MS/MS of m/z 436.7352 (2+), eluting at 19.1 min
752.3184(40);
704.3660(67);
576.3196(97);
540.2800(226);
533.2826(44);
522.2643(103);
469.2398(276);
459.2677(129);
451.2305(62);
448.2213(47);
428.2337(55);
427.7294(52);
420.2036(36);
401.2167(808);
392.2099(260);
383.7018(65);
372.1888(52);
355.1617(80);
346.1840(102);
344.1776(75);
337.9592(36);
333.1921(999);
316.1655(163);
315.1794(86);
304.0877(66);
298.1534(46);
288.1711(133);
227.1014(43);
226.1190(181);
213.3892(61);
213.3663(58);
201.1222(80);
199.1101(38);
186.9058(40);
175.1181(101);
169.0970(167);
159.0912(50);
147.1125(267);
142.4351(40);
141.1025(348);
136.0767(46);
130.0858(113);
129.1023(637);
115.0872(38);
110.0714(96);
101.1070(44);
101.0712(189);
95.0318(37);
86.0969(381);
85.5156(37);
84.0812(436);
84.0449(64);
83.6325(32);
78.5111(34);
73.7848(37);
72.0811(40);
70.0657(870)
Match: APQKDWK
Confidence: 0.99
Modifications: none | Monoisotopic mass: 871.4552 Da | Precursor error: +0.7 ppm | Cleavage: one end was not made by the enzyme
Labelled peaks: 70.0657 [P immonium]; 84.0449 [Q-NH3 immonium]; 84.0812 [K-NH3 immonium]; 101.0712 [Q immonium]; 101.1070 [K immonium]; 129.1023 [y1-H2O]; 130.0858 [y1-NH3]; 141.1025 [a2]; 147.1125 [y1]; 159.0912 [W immonium]; 169.0970 [b2]; 226.1190 [internal-PQ]; 315.1794 [y2-H2O]; 316.1655 [y2-NH3]; 333.1921 [y2]; 344.1776 [y5-NH3(2+)]; 355.1617 [b6-NH3(2+)]; 372.1888 [internal-QKD]; 392.2099 [y6-H2O(2+)]; 401.2167 [y6(2+)]; 427.7294 [prec-H2O(2+)]; 428.2337 [prec-H2O(2+)+i]; 448.2213 [y3]; 469.2398 [internal-PQKD]; 522.2643 [b5-H2O]; 540.2800 [b5]; 576.3196 [y4]; 704.3660 [y5]

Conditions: The sample was obtained from Maribacter sp. MAR_2009_72. Recorded for this sample: strain: MAR_2009_72 (DSM 29384); material: cells; medium: HaHa_100V with 0.3 g/L casamino acids; treatment: galactose; dose: 2 g/L; time: harvest at OD600 0.25. The proteins were cleaved with trypsin. Instrument = Q Exactive HF; fragmentation = HCD.